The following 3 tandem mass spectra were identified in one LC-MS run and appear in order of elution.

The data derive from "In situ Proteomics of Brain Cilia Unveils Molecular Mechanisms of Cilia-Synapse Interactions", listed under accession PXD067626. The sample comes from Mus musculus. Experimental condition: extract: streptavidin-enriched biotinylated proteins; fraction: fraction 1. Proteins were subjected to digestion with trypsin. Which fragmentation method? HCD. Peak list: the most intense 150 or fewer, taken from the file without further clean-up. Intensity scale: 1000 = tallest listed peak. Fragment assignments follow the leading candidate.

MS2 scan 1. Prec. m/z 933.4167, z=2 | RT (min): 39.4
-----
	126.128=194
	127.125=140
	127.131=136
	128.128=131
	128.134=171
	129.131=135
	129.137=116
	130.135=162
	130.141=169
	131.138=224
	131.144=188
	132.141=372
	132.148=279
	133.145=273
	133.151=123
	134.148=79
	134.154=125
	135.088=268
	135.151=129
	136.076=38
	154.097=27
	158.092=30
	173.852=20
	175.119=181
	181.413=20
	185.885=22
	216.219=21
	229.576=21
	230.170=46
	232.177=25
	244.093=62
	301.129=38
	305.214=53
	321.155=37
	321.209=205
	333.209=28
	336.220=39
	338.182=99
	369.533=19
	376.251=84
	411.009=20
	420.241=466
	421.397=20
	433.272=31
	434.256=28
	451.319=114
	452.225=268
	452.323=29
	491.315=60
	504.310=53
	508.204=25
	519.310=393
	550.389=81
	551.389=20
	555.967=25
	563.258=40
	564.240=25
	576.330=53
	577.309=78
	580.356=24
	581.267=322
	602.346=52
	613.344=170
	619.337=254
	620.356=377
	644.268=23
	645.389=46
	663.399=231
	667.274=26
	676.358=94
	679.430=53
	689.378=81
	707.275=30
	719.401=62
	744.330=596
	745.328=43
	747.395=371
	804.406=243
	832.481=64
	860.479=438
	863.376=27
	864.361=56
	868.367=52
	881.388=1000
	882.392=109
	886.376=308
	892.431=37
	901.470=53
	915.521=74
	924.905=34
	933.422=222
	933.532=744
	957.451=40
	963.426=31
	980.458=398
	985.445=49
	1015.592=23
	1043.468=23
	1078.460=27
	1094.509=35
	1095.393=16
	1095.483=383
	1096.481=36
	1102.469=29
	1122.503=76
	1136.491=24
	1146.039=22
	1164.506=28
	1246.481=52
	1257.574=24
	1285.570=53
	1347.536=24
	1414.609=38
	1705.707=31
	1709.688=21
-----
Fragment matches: 126.13 is reporter ion, 127.13 is reporter ion, 127.13 is reporter ion, 128.13 is reporter ion, 128.13 is reporter ion, 129.13 is reporter ion, 129.14 is reporter ion, 130.14 is reporter ion, 130.14 is reporter ion, 131.14 is reporter ion, 131.14 is reporter ion, 132.14 is reporter ion, 132.15 is reporter ion, 133.15 is reporter ion, 133.15 is reporter ion, 134.15 is reporter ion, 134.15 is reporter ion, 135.15 is reporter ion, 136.08 is immonium Y, 158.09 is y1-NH3, 175.12 is y1, 244.09 is internal EN, 301.13 is internal HY, 305.21 is whole tag, 321.16 is y2-NH3, 338.18 is y2, 420.24 is b1, 452.23 is y3, 491.32 is a2, 519.31 is b2, 563.26 is y4-H2O, 564.24 is y4-NH3, 581.27 is y4, 602.35 is b3-H2O, 620.36 is b3, 744.33 is y5, 745.33 is y5 isotope, 863.38 is y6-H2O, 864.36 is y6-NH3, 868.37 is b5-H2O, 881.39 is y6, 882.39 is y6 isotope, 886.38 is b5, 924.91 is p-NH3²⁺, 933.42 is p²⁺, 957.45 is a6, 963.43 is y7-NH3, 980.46 is y7, 985.45 is b6, 1078.46 is y8-NH3, 1094.51 is a7, 1095.48 is y8, 1096.48 is y8 isotope, 1122.50 is b7, 1246.48 is y9, 1257.57 is a8, 1285.57 is b8, 1347.54 is y10, 1414.61 is b9
Hits:
- (+304.21)-DVTC(+47.98)DVHYENYR [90%]
Modified residues: a TMTpro tag on the N-terminus and trioxidation on C4; Formula: C72[13C]7H117N19[15N]2O29S; Matched intensity: 66%; Observed mass: 1864.819 Da

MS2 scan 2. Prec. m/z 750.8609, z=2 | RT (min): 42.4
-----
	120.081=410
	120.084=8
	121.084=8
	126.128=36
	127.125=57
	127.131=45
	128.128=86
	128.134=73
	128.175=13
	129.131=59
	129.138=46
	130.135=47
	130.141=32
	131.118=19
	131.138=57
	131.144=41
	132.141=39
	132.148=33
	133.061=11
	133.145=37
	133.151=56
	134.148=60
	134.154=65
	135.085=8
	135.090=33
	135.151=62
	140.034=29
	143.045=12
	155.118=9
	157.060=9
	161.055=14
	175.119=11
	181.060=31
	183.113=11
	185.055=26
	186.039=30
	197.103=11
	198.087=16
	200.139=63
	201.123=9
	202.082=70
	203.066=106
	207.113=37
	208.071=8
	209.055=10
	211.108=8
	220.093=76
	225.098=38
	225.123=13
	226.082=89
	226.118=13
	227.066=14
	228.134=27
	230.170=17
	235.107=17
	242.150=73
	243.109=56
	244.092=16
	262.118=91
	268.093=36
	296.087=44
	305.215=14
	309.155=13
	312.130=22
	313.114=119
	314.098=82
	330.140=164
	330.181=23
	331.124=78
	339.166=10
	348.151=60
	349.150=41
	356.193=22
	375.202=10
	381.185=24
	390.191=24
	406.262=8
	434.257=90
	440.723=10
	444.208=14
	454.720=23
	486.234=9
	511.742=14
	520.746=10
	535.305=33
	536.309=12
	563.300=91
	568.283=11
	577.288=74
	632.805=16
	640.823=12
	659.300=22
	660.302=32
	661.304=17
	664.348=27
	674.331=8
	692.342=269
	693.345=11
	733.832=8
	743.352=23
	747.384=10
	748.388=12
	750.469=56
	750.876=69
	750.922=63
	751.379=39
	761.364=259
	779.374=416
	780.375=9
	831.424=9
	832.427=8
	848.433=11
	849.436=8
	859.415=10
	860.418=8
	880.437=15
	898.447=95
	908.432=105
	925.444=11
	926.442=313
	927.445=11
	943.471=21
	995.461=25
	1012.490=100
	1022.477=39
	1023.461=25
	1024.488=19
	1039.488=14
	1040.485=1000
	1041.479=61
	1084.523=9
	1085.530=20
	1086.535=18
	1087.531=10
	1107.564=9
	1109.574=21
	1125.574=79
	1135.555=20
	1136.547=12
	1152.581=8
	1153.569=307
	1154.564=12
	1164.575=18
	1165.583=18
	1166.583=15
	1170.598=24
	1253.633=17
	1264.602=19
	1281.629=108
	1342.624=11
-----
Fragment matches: 120.08 is immonium F, 121.08 is immonium F isotope, 126.13 is reporter ion, 127.13 is reporter ion, 127.13 is reporter ion, 128.13 is reporter ion, 128.13 is reporter ion, 129.13 is reporter ion, 129.14 is reporter ion, 130.14 is reporter ion, 130.14 is reporter ion, 131.14 is reporter ion, 131.14 is reporter ion, 132.14 is reporter ion, 132.15 is reporter ion, 133.15 is reporter ion, 133.15 is reporter ion, 134.15 is reporter ion, 134.15 is reporter ion, 135.15 is reporter ion, 200.14 is internal NI-CO, 202.08 is y2-H2O, 203.07 is y2-NH3, 207.11 is internal SF-CO, 220.09 is y2, 228.13 is internal NI, 235.11 is internal SF, 242.15 is internal IQ, 243.11 is internal QN, 262.12 is internal FN, 305.22 is whole tag, 330.14 is y3-H2O, 331.12 is y3-NH3, 348.15 is y3, 349.15 is internal SFN, 356.19 is internal NIQ, 375.20 is internal FNI, 406.26 is a1, 434.26 is b1, 444.21 is y4-NH3, 535.31 is a2, 536.31 is a2 isotope, 563.30 is b2, 664.35 is a3, 674.33 is b3-H2O, 692.34 is b3, 693.35 is b3 isotope, 751.38 is a4, 761.36 is b4-H2O, 779.37 is b4, 780.38 is b4 isotope, 898.45 is a5, 908.43 is b5-H2O, 926.44 is b5, 927.45 is b5 isotope, 1012.49 is a6, 1022.48 is b6-H2O, 1023.46 is b6-NH3, 1040.49 is b6, 1041.48 is b6 isotope, 1125.57 is a7, 1135.56 is b7-H2O, 1153.57 is b7, 1154.56 is b7 isotope, 1253.63 is a8, 1264.60 is b8-NH3, 1281.63 is b8
Hits:
- (+304.21)-EEESFNIQNS [99%]
Modified residues: a TMTpro tag on the N-terminus; Formula: C57[13C]7H98N14[15N]2O25; Matched intensity: 77%; Observed mass: 1499.707 Da; Specificity: one end was not made by the enzyme

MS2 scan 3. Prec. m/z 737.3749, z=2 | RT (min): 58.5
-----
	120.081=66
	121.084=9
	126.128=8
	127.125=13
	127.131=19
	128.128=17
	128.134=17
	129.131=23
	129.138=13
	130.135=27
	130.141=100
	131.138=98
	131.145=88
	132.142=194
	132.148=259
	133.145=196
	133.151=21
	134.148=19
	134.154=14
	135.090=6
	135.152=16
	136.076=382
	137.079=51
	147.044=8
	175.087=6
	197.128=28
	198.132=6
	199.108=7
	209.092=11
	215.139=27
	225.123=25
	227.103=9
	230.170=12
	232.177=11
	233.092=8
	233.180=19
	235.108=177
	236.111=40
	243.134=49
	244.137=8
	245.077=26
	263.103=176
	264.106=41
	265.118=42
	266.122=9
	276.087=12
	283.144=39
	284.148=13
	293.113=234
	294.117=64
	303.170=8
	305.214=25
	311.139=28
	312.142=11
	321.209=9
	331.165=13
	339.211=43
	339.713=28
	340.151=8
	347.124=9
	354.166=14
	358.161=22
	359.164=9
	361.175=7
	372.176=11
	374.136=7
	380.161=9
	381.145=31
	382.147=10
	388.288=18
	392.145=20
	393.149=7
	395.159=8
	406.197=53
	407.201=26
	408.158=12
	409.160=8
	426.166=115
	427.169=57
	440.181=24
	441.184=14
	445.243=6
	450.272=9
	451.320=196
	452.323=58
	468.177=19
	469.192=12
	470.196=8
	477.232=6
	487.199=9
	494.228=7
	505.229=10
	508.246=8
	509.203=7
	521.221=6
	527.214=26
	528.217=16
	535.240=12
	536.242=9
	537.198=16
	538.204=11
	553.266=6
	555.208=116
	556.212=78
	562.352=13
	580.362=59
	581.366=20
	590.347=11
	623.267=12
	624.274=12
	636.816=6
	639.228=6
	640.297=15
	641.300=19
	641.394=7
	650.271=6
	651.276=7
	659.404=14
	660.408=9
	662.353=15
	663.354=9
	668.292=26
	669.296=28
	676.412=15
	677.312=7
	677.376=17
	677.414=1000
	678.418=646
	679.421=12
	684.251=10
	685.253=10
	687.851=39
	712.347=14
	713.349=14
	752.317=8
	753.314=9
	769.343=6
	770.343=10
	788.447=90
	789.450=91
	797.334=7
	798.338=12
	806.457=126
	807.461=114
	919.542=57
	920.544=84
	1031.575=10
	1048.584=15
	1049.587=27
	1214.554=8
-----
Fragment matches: 120.08 is immonium F, 121.08 is immonium F isotope, 126.13 is reporter ion, 127.13 is reporter ion, 127.13 is reporter ion, 128.13 is reporter ion, 128.13 is reporter ion, 129.13 is reporter ion, 129.14 is reporter ion, 130.14 is reporter ion, 130.14 is reporter ion, 131.14 is reporter ion, 131.15 is reporter ion, 132.14 is reporter ion, 132.15 is reporter ion, 133.15 is reporter ion, 133.15 is reporter ion, 134.15 is reporter ion, 134.15 is reporter ion, 135.15 is reporter ion, 136.08 is immonium Y, 137.08 is immonium Y isotope, 199.11 is internal EP-CO, 209.09 is internal EP-H2O, 215.14 is internal EL-CO, 225.12 is internal EL-H2O, 227.10 is internal EP, 235.11 is a2, 236.11 is a2 isotope, 243.13 is internal EL, 244.14 is internal EL isotope, 263.10 is b2, 264.11 is b2 isotope, 265.12 is internal YE-CO, 266.12 is internal YE-CO isotope, 283.14 is internal FY-CO, 284.15 is internal FY-CO isotope, 293.11 is internal YE, 294.12 is internal YE isotope, 305.21 is whole tag, 311.14 is internal FY, 312.14 is internal FY isotope, 354.17 is internal ELE-H2O, 372.18 is internal ELE, 406.20 is internal YEL, 407.20 is internal YEL isotope, 408.16 is b3-H2O, 426.17 is b3, 427.17 is b3 isotope, 440.18 is internal FYE, 441.18 is internal FYE isotope, 451.32 is y1, 452.32 is y1 isotope, 527.21 is a4, 528.22 is a4 isotope, 535.24 is internal YELE, 536.24 is internal YELE isotope, 537.20 is b4-H2O, 538.20 is b4-H2O isotope, 553.27 is internal FYEL, 555.21 is b4, 556.21 is b4 isotope, 562.35 is y2-H2O, 580.36 is y2, 581.37 is y2 isotope, 640.30 is a5, 659.40 is y3-H2O, 660.41 is y3-H2O isotope, 668.29 is b5, 677.41 is y3, 678.42 is y3 isotope, 679.42 is y3 2nd isotope, 769.34 is a6, 788.45 is y4-H2O, 789.45 is y4-H2O isotope, 797.33 is b6, 806.46 is y4, 807.46 is y4 isotope, 919.54 is y5, 1048.58 is y6
Hits:
- DFYELEPEK(+304.21) [99%]
Modified residues: a TMTpro tag on K9; Formula: C62[13C]7H101N11[15N]2O22; Matched intensity: 86%; Observed mass: 1472.735 Da